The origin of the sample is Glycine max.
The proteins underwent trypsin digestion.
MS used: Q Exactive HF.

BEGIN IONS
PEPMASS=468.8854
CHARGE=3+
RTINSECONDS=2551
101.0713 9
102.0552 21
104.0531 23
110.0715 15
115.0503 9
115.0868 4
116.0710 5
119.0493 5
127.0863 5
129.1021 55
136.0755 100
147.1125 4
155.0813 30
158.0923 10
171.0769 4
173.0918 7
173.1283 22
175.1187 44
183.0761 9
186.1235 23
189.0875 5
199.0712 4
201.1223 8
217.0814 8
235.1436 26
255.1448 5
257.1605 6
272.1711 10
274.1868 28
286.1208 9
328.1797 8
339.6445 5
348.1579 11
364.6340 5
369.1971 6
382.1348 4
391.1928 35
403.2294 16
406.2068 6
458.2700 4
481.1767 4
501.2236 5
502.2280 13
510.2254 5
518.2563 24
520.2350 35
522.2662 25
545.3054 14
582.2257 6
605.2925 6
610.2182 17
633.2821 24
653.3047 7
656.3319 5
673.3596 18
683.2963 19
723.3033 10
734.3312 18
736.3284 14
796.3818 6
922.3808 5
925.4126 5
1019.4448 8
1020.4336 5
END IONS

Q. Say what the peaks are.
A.
175.1187 y1
274.1868 y2
403.2294 y3
518.2563 y4
633.2821 y5
734.3312 y6
1019.4448 y9
510.2254 y9^2
158.0923 y1-17
257.1605 y2-17
183.0761 b2-18
522.2662 b6-18
653.3047 b7-18
102.0552 a1
173.0918 a2
286.1208 int PGM
104.0531 immonium M

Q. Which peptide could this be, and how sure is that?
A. EAGKPGMTDDEVR
Estimated confidence: 99%
Not ruled out: none close
Likely co-fragmented peptide: GGNDHEIYESER [z=3] - b2 115.0503, y3 391.1928, b5 481.1767, y4 520.2350, b6 610.2182, y5 683.2963, b7 723.3033, y6 796.3818